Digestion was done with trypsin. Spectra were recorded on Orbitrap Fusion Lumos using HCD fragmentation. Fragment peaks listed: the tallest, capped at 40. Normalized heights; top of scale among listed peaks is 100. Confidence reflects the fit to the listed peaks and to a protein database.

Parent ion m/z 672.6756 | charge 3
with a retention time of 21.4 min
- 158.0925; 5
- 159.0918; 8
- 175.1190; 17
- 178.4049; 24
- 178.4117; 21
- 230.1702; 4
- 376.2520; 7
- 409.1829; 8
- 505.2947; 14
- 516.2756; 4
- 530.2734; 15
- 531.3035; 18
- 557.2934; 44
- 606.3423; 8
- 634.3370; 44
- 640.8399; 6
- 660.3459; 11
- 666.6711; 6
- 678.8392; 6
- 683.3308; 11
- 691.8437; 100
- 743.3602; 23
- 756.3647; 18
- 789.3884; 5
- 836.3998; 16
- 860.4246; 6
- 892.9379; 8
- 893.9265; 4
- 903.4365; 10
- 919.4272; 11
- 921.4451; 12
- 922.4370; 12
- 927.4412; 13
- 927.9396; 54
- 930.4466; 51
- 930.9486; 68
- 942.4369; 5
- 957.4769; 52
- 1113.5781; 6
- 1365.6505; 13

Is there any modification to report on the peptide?
Modified: yes (a TMTpro tag on the N-terminus).

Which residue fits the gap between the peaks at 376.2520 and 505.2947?
A difference of 129.0427 is observed; it matches glutamate (E), residue mass 129.0426.

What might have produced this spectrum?
(tmtpro)-AEEPGDRPAEEWLGR [secure, 99%]

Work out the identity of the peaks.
{"y1": 175.1190, "y4": 531.3035, "y5": 660.3459, "y6": 789.3884, "y7": 860.4246, "y8": 957.4769, "y9": 1113.5781, "y9(2+)": 557.2934, "y12(2+)": 691.8437, "y13(2+)": 756.3647, "b1": 376.2520, "b2": 505.2947, "b3": 634.3370, "b6": 903.4365, "b7(2+)": 530.2734, "b10(2+)": 678.8392, "b11(2+)": 743.3602, "b12(2+)": 836.3998, "b13(2+)": 892.9379, "b14(2+)": 921.4451, "y1-NH3": 158.0925, "y12-NH3": 1365.6505, "y12-NH3(2+)": 683.3308, "a3": 606.3423, "precursor-H2O(3+)": 666.6711, "W immonium": 159.0918}

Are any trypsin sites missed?
Missed sites: 0.

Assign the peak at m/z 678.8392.
The ion observed at m/z 678.8392 is b10(2+). It represents the first 10 residues (AEEPGDRPAE), charge 2+.

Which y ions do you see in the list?
y1, y4, y5, y6, y7, y8, y9, y12 and y13.

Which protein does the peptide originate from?
Vesicle transport protein SFT2C (SFT2D3, Q587I9), residues 32 to 46.